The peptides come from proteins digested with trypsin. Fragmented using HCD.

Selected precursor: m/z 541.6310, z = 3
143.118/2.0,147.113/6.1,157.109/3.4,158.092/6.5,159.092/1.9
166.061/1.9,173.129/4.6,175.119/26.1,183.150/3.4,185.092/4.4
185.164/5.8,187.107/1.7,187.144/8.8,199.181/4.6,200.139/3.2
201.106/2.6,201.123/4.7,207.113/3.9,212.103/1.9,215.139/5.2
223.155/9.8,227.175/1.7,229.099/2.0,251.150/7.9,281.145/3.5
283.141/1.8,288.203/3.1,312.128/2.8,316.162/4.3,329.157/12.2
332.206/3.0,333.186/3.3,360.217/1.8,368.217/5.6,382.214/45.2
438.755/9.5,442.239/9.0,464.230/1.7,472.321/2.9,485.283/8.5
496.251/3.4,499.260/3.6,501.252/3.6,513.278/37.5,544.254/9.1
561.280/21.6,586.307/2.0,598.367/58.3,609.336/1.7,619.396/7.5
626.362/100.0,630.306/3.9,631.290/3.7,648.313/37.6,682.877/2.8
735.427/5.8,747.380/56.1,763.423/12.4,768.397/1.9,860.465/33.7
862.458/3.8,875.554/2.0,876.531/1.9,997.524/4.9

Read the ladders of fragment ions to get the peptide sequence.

The neutral mass is 1621.871 Da for the 3+ precursor at m/z 541.6310.

y series (read from the C-terminus; start 19.018, water plus a proton):
y1 175.119: +156.101 = R
y3 333.186: +158.067 = possibly A + S, or G + T
y4 464.230: +131.044 = M
y5 561.280: +97.050 = P
y6 648.313: +87.033 = S
y7 747.380: +99.067 = V
y8 860.465: +113.085 = L/I
y9 997.524: +137.059 = H
Going from the last y ion to the whole peptide (MH+): 625.35 = an unread stretch

b ladder, starting at 1.007 for a proton, read from the N-terminus:
b(n) 329.157: +328.150 = an unread stretch
b(n) 442.239: +113.082 = L/I
b(n) 513.278: +71.039 = A
b(n) 626.362: +113.084 = L/I
b(n) 763.423: +137.061 = H

These steps get as far as [gap 328.150]LALHLVSPM[gap 158.067]R, leaving the gaps open. Leu and Ile weigh the same, so both are written L.

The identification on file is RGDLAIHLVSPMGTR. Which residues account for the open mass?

328.150: RGD, 328.150 by calculation
158.067: GT, 158.069 by calculation
Total: 1621.872 Da calculated, 1621.871 Da from the precursor.

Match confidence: 99%
Annotated peaks:
157.109 y1-H2O
158.092 y1-NH3
175.119 y1
185.092 int(SP)
187.107 int(VS)
201.106 int(PM-CO)
223.155 int(IH-CO)
229.099 int(PM)
251.150 int(IH)
281.145 y5²⁺
312.128 b3-NH3
316.162 y3-NH3
329.157 b3
333.186 y3
382.214 b7²⁺
438.755 b8²⁺
442.239 b4
464.230 y4
485.283 a5
496.251 b5-NH3
499.260 y9²⁺
513.278 b5
544.254 y5-NH3
561.280 y5
598.367 a6
609.336 b6-NH3
626.362 b6
630.306 y6-H2O
631.290 y6-NH3
648.313 y6
735.427 a7
747.380 y7
763.423 b7
860.465 y8
997.524 y9